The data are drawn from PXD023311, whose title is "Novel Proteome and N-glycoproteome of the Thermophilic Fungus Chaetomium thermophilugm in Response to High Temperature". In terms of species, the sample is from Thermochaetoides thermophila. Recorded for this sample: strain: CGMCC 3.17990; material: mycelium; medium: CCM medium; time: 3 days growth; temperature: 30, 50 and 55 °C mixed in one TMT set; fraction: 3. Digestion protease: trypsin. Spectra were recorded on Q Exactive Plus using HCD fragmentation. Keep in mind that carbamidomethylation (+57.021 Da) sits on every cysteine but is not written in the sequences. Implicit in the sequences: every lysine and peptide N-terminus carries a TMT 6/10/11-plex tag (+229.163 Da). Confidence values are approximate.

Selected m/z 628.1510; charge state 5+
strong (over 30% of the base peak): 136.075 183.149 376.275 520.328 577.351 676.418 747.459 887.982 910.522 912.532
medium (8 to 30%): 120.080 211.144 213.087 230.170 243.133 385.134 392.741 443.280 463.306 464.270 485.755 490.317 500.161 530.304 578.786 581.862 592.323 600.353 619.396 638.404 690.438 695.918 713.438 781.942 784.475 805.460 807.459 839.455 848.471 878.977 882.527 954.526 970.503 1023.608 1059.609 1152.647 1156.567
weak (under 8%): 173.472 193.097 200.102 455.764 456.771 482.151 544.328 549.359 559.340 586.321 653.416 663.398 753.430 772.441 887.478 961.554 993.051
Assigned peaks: 120.080 [Imm-F], 136.075 [Imm-Y], 183.149 [int. PI-CO], 211.144 [int. PI], 213.087 [int. PD], 230.170 [intact tag], 243.133 [int. LE], 376.275 [y1], 385.134 [int. PDGD], 463.306 [y2], 464.270 [b2], 500.161 [int. PDGDD], 520.328 [y3], 544.328 [int. KGE], 549.359 [a3], 559.340 [b3-H2O], 577.351 [b3], 581.862 [y7++], 592.323 [y13+++], 619.396 [y4], 638.404 [y8++], 690.438 [b4], 695.918 [y9++], 747.459 [b5], 753.430 [y10++], 781.942 [y11++], 805.460 [y6], 839.455 [y12++], 878.977 [y13-H2O++], 882.527 [a6], 887.982 [y13++], 910.522 [b6], 993.051 [y15++], 1023.608 [b7], 1152.647 [b8]
Sequence: FSLIGYLEPIPDGDDLKGEVGSK
Certainty: firm
Other candidates: none
Modifications: only the fixed ones
Elemental formula: C135[13C]12H233N28[15N]3O43
Error: -4.0 ppm
Explained intensity: 72%
Bonds covered: 19 of 22
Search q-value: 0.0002
Protein match: CREG-like beta-barrel domain-containing protein (CTHT_0012700, G0S185)
Residues: 203-225
Observed mass: 3135.719 Da
Order not shown by the fragments: F1-S2, P9-I10, G18-E19